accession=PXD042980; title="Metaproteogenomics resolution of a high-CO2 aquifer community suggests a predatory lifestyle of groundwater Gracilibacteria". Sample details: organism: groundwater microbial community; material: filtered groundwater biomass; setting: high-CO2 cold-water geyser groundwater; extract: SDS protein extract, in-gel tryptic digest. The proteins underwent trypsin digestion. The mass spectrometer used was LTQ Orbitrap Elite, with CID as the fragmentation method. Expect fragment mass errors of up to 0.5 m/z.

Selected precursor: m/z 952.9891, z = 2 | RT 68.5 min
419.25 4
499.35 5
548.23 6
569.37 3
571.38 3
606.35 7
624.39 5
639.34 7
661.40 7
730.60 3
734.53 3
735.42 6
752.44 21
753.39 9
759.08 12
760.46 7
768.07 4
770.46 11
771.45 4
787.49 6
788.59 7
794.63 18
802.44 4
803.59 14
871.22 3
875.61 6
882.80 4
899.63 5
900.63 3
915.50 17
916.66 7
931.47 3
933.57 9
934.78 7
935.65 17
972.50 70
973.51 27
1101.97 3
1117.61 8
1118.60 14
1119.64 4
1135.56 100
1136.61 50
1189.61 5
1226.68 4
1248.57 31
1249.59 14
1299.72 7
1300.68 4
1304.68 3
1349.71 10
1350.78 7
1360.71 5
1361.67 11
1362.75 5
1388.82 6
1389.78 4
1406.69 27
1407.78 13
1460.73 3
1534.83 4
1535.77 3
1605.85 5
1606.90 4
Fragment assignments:
mz,ion
419.25,y5
548.23,y6
661.40,y7
760.46,y8
972.50,y10
1135.56,y11
1248.57,y12
1349.71,y13
1406.69,y14
1534.83,y15
768.07,y15^2+
1605.85,y16
803.59,y16^2+
499.35,b4
770.46,b7
933.57,b8
1118.60,y11-17
1388.82,y14-18
759.08,y15-18^2+
794.63,y16-18^2+
639.34,b6-18
752.44,b7-18
915.50,b8-18
1226.68,b11-18
771.45,b7 13C
916.66,b8-18 13C
973.51,y10 13C
1119.64,y11-17 13C
1136.61,y11 13C
1249.59,y12 13C
1350.78,y13 13C
1407.78,y14 13C
1535.77,y15 13C
1606.90,y16 13C
Candidate: WLAQGTIYPDVIESAGGK
Estimated confidence: fairly high
Modifications: none; Formula: C87H133N21O27; Explained intensity: 77%